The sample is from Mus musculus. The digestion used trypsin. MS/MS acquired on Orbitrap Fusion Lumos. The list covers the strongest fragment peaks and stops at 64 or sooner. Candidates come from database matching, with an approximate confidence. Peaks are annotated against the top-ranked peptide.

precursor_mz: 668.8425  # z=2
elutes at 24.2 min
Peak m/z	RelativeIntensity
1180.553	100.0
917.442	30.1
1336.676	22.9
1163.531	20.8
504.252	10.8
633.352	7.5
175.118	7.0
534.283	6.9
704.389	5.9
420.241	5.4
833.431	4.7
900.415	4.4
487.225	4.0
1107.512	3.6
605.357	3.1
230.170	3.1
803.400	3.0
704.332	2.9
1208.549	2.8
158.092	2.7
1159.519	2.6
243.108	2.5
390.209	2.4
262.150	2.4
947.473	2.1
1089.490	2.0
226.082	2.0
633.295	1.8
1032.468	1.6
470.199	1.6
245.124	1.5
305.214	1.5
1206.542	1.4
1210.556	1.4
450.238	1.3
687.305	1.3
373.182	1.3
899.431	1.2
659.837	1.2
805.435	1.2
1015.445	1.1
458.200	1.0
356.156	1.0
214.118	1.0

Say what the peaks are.
y(1)-NH3 158.092
y(1) 175.118
y(2)-NH3 245.124
y(2) 262.150
intact tag 305.214
y(3)-NH3 373.182
y(3) 390.209
b(1) 420.241
y(4)-NH3 487.225
y(4) 504.252
b(2) 534.283
a(3) 605.357
y(5) 633.295
b(3) 633.352
p-H2O 2+ 659.837
y(6)-NH3 687.305
y(6) 704.332
b(4) 704.389
y(7) 803.400
a(5) 805.435
b(5) 833.431
y(8)-H2O 899.431
y(8)-NH3 900.415
y(8) 917.442
b(6) 947.473
p 1336.676

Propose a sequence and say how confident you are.
(+304.21)-N(+0.98)NVAENQSR [99%]

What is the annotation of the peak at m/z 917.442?
The ion y(8) gives the peak at m/z 917.442; it corresponds to the last 8 residues (NVAENQSR), charge 1+.